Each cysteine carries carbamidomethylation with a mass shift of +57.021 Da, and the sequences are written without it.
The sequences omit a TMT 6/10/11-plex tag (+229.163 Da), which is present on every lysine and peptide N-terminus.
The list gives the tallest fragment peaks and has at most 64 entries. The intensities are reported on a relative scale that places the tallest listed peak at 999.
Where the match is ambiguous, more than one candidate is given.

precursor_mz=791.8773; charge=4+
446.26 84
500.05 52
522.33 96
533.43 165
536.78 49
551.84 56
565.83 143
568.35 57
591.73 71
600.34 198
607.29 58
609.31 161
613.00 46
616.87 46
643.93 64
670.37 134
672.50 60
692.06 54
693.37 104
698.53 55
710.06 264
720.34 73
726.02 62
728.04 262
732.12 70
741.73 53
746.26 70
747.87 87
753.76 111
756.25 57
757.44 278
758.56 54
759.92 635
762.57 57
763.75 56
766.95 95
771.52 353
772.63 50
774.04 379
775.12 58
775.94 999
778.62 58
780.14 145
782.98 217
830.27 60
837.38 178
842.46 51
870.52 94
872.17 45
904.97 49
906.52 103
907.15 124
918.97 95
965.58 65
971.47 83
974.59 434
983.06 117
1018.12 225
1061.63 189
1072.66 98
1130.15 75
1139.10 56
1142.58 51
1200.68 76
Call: LSQNSM(+15.99)HSSPASSNYQQTTISHSPSSR
P(correct): 99%
Lower-ranked matches: none
PTMs: oxidation on M6
Molecular formula: C126[13C]4H207N40[15N]O49S
Theoretical neutral mass: 3163.4792 Da
Mass error: +0.3 ppm
Cleavages seen: 16 of 26
Source protein: Nipped-B-like protein (NIPBL, Q6KC79)
Taxon: Homo sapiens
Residues the ladder does not order: L1-N4, S5-M6, P10-A11, S12-N14, P24-R27
Peak annotations: 446.26 = y4; 533.43 = y5; 670.37 = y6; 757.44 = y7; 870.52 = y8; 971.47 = y9; 1072.66 = y10; 974.59 = y18++; 1018.12 = y19++; 1061.63 = y20++; 1130.15 = y21++; 672.50 = b4; 906.52 = b6; 522.33 = b7++; 565.83 = b8++; 609.31 = b9++; 693.37 = b11++; 837.38 = b14++; 918.97 = b15++; 983.06 = b16++; 771.52 = b13-H2O++; 758.56 = y7 M+1

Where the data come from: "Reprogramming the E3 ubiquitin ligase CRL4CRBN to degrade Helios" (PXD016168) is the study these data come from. The sample was obtained from Homo sapiens. The sample: run type: fraction series; strain: Jurkat; material: cells; health: T-cell acute lymphoblastic leukemia cell line; time: 4 hours; tmt channels: vehicle (DMSO) x3, ALV1 1 µM, ALV2 1 µM; fraction: 17. Peptides were generated by digestion with trypsin. Measured on Orbitrap Fusion Lumos (CID). Fragments were measured at unit resolution, so match them within 0.5 m/z.